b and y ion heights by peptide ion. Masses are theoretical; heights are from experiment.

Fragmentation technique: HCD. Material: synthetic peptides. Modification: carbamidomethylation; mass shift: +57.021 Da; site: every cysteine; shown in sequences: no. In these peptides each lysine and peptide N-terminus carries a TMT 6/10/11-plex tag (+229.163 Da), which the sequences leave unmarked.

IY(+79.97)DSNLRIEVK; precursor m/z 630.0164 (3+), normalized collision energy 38
```
> 343.254:260 (b1)
> 376.276:659 (y1)
> 437.290:150 (y5++)
> 475.344:519 (y2)
> 493.832:140 (y6++)
> 550.853:60 (y7++)
> 586.284:270 (b2)
> 594.369:999 (y8++)
> 604.387:969 (y3)
> 642.831:30 (b8++)
> 651.883:30 (y9++)
> 701.311:689 (b3)
> 707.352:100 (b9++)
> 717.471:460 (y4)
> 756.887:40 (b10++)
> 773.397:80 (y10++)
> 788.343:80 (b4)
> 902.386:290 (b5)
> 1015.470:80 (b6)
```

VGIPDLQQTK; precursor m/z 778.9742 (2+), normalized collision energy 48
```
> 329.239:490 (b1)
> 376.276:170 (y1)
> 386.260:999 (b2)
> 477.323:100 (y2)
> 499.344:160 (b3)
> 605.382:40 (y3)
> 711.424:80 (b5)
> 733.441:10 (y4)
> 846.525:20 (y5)
> 1058.604:10 (y7)
```

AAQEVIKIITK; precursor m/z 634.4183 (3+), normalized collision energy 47
```
> 301.207:739 (b1)
> 372.244:549 (b2)
> 376.276:559 (y1)
> 477.323:669 (y2)
> 500.303:480 (b3)
> 530.878:80 (y5++)
> 587.420:80 (y6++)
> 590.407:440 (y3)
> 599.882:460 (b7++)
> 629.346:999 (b4)
> 636.955:50 (y7++)
> 656.424:110 (b8++)
> 703.492:290 (y4)
> 712.966:70 (b9++)
> 728.414:579 (b5)
> 763.490:30 (b10++)
> 765.505:20 (y9++)
> 841.498:300 (b6)
> 1060.749:50 (y5)
> 1173.833:30 (y6)
```

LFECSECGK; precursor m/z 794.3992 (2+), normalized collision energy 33
```
> 343.254:999 (b1)
> 376.276:220 (y1)
> 433.297:380 (y2)
> 490.323:420 (b2)
> 593.328:450 (y3)
> 619.365:480 (b3)
> 722.370:180 (y4)
> 779.396:220 (b4)
> 809.402:310 (y5)
> 866.428:100 (b5)
> 969.433:390 (y6)
> 995.471:220 (b6)
> 1098.476:250 (y7)
> 1155.501:80 (b7)
> 1212.523:40 (b8)
> 1245.544:470 (y8)
```

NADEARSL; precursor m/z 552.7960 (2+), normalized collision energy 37
```
> 132.102:90 (y1)
> 219.134:260 (y2)
> 344.213:230 (b1)
> 375.235:20 (y3)
> 415.250:110 (b2)
> 443.733:460 (b6++)
> 446.272:719 (y4)
> 487.249:150 (b7++)
> 530.277:999 (b3)
> 575.315:589 (y5)
> 659.320:759 (b4)
> 690.342:50 (y6)
> 730.357:270 (b5)
> 761.379:100 (y7)
```

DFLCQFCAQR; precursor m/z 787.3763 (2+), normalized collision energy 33
```
> 175.119:699 (y1)
> 303.178:140 (y2)
> 345.197:999 (b1)
> 374.215:130 (y3)
> 492.266:509 (b2)
> 534.245:160 (y4)
> 605.350:549 (b3)
> 681.314:150 (y5)
> 765.380:370 (b4)
> 809.372:170 (y6)
> 893.439:420 (b5)
> 969.403:360 (y7)
> 1040.507:240 (b6)
> 1082.487:200 (y8)
> 1200.538:150 (b7)
> 1229.555:430 (y9)
> 1271.575:90 (b8)
> 1399.634:100 (b9)
```

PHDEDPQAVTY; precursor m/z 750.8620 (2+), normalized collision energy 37
```
> 182.081:70 (y1)
> 283.129:80 (y2)
> 412.193:490 (b5++)
> 460.719:150 (b6++)
> 464.282:60 (b2)
> 524.748:270 (b7++)
> 560.267:70 (b8++)
> 579.309:160 (b3)
> 708.351:120 (b4)
> 823.378:999 (b5)
> 920.431:80 (b6)
> 1048.490:100 (b7)
> 1119.527:70 (b8)
```